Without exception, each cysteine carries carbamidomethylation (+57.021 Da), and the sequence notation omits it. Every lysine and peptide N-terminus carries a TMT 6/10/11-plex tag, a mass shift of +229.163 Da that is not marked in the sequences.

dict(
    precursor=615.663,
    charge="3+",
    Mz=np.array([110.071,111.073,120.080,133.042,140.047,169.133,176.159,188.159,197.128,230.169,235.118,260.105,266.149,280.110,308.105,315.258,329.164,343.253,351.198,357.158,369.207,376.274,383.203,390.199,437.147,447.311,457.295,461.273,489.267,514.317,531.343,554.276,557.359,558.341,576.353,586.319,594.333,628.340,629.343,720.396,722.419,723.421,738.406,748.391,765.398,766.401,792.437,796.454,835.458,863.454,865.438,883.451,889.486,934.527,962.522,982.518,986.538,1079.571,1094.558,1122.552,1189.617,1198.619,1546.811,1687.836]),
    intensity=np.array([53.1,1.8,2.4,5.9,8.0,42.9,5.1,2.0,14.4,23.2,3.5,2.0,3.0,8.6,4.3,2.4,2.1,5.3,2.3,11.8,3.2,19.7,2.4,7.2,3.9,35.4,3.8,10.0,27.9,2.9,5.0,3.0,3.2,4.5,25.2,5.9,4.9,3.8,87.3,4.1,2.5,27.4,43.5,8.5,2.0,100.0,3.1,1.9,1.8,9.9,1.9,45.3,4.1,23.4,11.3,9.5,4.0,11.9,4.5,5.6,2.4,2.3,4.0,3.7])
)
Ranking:
  LNGDHPVCFEAK	0.99
Mods: only the fixed ones
Elemental formula: C76[13C]8H131N19[15N]2O23S
Matched intensity: 84%
Backbone bonds with an ion: 11 of 11
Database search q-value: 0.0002
Protein match: Uncharacterized protein (NEMVEDRAFT_v1g208719, A7S971)
Protein's organism: Nematostella vectensis
Neutral mass: 1843.967 Da
Peak labels:
110.07,imm(H)
111.07,imm(H) 13C
120.08,imm(F)
133.04,imm(C(cam))
169.13,internal-PV-28
197.13,internal-PV
230.17,tag ion
235.12,internal-HP
260.11,internal-VC
280.11,internal-CF-28
308.11,internal-CF
315.26,a1
343.25,b1
357.16,internal-PVC
376.27,y1
437.15,internal-CFE
447.31,y2
457.30,b2
514.32,b3
558.34,y3-18
576.35,y3
629.34,b4
723.42,y4
738.41,a5
748.39,b5-18
766.40,b5
835.46,a6
863.45,b6
865.44,y5-18
883.45,y5
934.53,a7
962.52,b7
982.52,y6
1079.57,y7
1094.56,a8
1122.55,b8
1198.62,y8-18

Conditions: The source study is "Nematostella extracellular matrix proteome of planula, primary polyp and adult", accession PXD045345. Taxonomy: Nematostella vectensis. Conditions of this sample: material: decellularized mesoglea (extracellular matrix). Enzyme: trypsin. The experiment used Q Exactive as its mass spectrometer.